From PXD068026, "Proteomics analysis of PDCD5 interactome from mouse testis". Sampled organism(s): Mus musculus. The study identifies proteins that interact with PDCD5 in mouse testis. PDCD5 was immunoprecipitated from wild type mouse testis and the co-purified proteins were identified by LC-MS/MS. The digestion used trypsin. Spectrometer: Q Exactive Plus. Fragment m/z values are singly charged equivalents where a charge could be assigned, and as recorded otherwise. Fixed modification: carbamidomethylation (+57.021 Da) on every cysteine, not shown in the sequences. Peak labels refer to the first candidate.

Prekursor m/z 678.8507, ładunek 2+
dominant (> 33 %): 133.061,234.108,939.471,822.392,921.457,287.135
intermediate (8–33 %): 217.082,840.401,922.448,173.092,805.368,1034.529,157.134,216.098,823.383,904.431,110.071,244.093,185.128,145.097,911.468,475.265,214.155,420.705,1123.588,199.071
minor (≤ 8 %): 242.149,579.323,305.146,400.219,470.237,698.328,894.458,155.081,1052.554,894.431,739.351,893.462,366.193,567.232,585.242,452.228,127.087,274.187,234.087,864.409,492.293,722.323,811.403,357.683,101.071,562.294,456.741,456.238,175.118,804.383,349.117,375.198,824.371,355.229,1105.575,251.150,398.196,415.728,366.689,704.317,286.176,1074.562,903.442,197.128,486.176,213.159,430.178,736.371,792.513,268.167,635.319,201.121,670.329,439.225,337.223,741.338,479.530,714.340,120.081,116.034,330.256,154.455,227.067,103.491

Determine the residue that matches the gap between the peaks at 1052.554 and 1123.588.
The residue matching the gap of 71.034 is alanine (A), residue mass 71.037.

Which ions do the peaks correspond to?
y_1 133.06
y_2 234.11
b_8 939.47
b_7-H2O 822.39
b_8-H2O 921.46
y_3-H2O 287.14
y_2-NH3 217.08
b_7 840.40
b_8-NH3 922.45
AT internal 173.09
b_9-H2O 1034.53
IA-CO internal 157.13
y_2-H2O 216.10
b_7-NH3 823.38
immonium H 110.07
IA internal 185.13
AT-CO internal 145.10
b_4-NH3 475.27
a_2 214.16
b_7++ 420.71
b_10 1123.59
b_2 242.15
b_5 579.32
y_3 305.15
y_4-H2O 400.22
b_8++ 470.24
AT-H2O internal 155.08
b_9 1052.55
b_6 739.35
b_4 492.29
b_6-NH3 722.32
a_1 101.07
b_10++ 562.29
SCT internal 349.12
b_3 355.23
b_10-H2O 1105.58
LH internal 251.15
IAT internal 286.18
HSCT internal 486.18
VI internal 213.16
IAT-H2O internal 268.17
TV internal 201.12
precursor-NH3++ 670.33
b_3-H2O 337.22
y_1-NH3 116.03

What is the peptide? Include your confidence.
QLLHSCTVIATN (prob. 99%)

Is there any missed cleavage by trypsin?
There are none.